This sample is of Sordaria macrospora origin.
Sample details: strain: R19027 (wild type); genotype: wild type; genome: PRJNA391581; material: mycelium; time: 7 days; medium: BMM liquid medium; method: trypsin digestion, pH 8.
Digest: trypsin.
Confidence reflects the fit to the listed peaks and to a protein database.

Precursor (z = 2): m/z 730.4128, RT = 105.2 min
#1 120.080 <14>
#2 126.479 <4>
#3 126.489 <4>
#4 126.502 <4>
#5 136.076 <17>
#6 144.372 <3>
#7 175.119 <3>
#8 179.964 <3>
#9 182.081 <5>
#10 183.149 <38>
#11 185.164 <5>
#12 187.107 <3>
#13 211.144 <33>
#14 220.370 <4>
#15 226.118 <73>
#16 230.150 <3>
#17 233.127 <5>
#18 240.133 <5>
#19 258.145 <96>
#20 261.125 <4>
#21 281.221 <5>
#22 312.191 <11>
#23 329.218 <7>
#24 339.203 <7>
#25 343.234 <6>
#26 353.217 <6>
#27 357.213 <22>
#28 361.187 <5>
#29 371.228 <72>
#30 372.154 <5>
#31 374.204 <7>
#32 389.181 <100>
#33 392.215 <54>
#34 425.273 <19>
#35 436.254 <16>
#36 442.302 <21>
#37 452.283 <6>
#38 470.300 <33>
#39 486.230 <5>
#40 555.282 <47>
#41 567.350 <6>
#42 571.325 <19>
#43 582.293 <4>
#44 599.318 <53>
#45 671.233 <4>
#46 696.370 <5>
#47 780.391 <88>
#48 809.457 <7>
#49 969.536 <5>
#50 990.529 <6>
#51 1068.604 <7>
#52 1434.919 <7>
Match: SGILVPIPQYPLY
Conf.: very high, 99%
Close rivals: -
Mods: none | Chemical formula: C72H110N14O18 | Theoretical neutral mass: 1458.8123 Da | Mass error: -0.8 ppm | From protein: Glutamate pyruvate transaminase (SMACR_06144, A0A8S8ZJI5) | Position in protein: 170-182 | Organism: Sordaria macrospora | Precursor neutral mass: 1458.811 Da | Order taken from the database: S1-I3, P8-Q9, P11-L12
Peak assignments: imm Y = 136.076 | y1+ = 182.081 | int PI-CO = 183.149 | int PI = 211.144 | int PQ = 226.118 | a3+ = 230.150 | int YP-CO = 233.127 | b3-H2O+ = 240.133 | b3+ = 258.145 | int YP = 261.125 | int IPQ = 339.203 | a4+ = 343.234 | b4-H2O+ = 353.217 | b4+ = 371.228 | int PQY = 389.181 | y3+ = 392.215 | int PIPQ = 436.254 | a5+ = 442.302 | b5-H2O+ = 452.283 | b5+ = 470.300 | y4+ = 555.282 | b6+ = 567.350 | int PIPQY = 599.318 | int PIPQYP = 696.370 | y6+ = 780.391 | y8+ = 990.529 | b10+ = 1068.604